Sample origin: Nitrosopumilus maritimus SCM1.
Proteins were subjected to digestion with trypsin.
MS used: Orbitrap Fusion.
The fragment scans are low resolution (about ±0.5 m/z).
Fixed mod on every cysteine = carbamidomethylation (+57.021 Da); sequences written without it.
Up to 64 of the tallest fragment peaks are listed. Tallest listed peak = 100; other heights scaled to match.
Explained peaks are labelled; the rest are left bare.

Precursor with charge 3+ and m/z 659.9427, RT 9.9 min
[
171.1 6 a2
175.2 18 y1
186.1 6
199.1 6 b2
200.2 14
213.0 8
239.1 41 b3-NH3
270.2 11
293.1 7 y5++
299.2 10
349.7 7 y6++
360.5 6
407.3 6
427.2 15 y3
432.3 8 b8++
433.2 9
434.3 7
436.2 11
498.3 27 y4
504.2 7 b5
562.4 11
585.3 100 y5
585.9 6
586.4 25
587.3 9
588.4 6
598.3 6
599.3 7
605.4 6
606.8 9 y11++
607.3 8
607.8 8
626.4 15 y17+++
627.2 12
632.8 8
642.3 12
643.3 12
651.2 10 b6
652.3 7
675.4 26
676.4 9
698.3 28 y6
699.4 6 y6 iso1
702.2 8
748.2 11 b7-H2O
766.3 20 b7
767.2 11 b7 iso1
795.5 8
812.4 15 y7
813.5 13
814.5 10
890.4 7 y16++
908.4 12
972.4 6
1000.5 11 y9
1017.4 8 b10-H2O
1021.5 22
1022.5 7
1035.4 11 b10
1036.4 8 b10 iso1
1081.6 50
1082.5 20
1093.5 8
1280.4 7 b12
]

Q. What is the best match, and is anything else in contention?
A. TPGM(ox)TM(ox)DPDGMNISAHDR
ID confidence: confident, 99%

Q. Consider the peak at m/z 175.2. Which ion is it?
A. Assignment for m/z 175.2: y1, i.e. the last residue (R), charge 1+.